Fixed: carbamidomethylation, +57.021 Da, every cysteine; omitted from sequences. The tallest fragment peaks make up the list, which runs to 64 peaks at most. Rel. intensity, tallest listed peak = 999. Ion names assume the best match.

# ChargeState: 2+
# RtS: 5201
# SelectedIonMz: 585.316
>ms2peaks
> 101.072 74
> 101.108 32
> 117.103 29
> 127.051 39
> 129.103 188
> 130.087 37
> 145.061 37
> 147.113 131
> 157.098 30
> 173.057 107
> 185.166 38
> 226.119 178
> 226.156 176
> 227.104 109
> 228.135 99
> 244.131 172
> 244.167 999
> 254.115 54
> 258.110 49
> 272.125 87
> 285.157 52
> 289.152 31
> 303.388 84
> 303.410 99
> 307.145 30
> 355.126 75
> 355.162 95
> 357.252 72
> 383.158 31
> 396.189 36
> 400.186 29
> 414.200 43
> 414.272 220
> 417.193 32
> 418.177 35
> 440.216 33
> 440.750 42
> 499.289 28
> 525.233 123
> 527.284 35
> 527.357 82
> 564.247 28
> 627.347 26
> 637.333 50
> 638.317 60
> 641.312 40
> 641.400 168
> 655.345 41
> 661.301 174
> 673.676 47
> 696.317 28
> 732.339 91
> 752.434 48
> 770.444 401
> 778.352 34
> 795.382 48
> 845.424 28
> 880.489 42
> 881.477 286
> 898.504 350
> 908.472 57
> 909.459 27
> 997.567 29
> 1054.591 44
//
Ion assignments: 147.113 y1; 244.167 y2; 357.252 y3; 414.272 y4; 527.357 y5; 641.400 y6; 770.444 y7; 898.504 y8; 997.567 y9; 499.289 y9 2+; 1054.591 y10; 173.057 b2; 272.125 b3; 400.186 b4; 129.103 y1-H2O; 130.087 y1-NH3; 226.156 y2-H2O; 752.434 y7-H2O; 880.489 y8-H2O; 881.477 y8-NH3; 440.750 y8-H2O 2+; 254.115 b3-H2O; 383.158 b4-NH3; 145.061 a2; 244.131 a3; 157.098 internal-GV; 228.135 internal-VQ; 258.110 internal-QE; 285.157 internal-GVQ; 414.200 internal-GVQE; 101.072 immonium Q; 101.108 immonium K
Likeliest peptide: N[+0.9840]GVQENLGLPK - 0.99
Modifications: deamidation on N1
Molecular formula: C50H84N14O18
Calculated mass: 1168.6088 Da
Intensity explained: 69%
Source protein: Malate dehydrogenase, mitochondrial (Mdh2, Q9VEB1)
Residues: 297-307
Precursor neutral mass: 1168.617 Da
Order not fixed by the main ion series: none

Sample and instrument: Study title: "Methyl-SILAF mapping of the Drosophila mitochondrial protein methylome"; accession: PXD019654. The sample material stems from Drosophila melanogaster. Protease used: trypsin. These are HCD spectra.